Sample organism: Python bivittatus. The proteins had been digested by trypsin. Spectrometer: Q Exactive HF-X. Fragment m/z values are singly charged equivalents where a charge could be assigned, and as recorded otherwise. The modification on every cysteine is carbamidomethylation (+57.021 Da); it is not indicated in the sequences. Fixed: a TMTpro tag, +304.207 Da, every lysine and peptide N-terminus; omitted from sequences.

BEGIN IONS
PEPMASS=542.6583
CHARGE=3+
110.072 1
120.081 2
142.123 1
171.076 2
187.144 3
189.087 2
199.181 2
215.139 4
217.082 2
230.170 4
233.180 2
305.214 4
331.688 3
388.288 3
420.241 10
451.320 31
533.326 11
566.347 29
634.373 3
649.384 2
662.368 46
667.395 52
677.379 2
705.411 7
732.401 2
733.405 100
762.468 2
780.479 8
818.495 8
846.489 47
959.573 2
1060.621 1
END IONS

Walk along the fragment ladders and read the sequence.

The 3+ precursor at m/z 542.6583 corresponds to a neutral mass of 1624.953 Da.

Reading from the C-terminal end, the y series starts at water plus a proton (19.018):
y1 451.320: +432.302 = K(+304.21)
y2 566.347: +115.027 = D
y3 667.395: +101.048 = T
y4 780.479: +113.084 = L/I
The last y ion falls 845.48 short of MH+, which corresponds to residues not identified by this step

We read the b series from the N-terminus, starting from a proton (1.007):
b1 420.241: +419.234 = D with the terminal +304.21
b2 533.326: +113.085 = L/I
b3 662.368: +129.042 = E
b4 733.405: +71.037 = A
b5 846.489: +113.084 = L/I
b6 959.573: +113.084 = L/I
b7 1060.621: +101.048 = T
What is left from the last b ion to MH+ less water: 547.33 = tentatively D + K(+304.21), order unknown

Answer: the peptide is DLEALITDK, with calculated mass 1624.953 Da. These steps cannot tell L from I.

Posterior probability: 99%
Fragment ions: 187.144 int IT-CO | 189.087 int TD-CO | 215.139 int IT | 217.082 int TD | 305.214 tag ion | 420.241 b1 | 451.320 y1 | 533.326 b2 | 566.347 y2 | 634.373 a3 | 649.384 y3-H2O | 662.368 b3 | 667.395 y3 | 705.411 a4 | 733.405 b4 | 762.468 y4-H2O | 780.479 y4 | 818.495 a5 | 846.489 b5 | 959.573 b6 | 1060.621 b7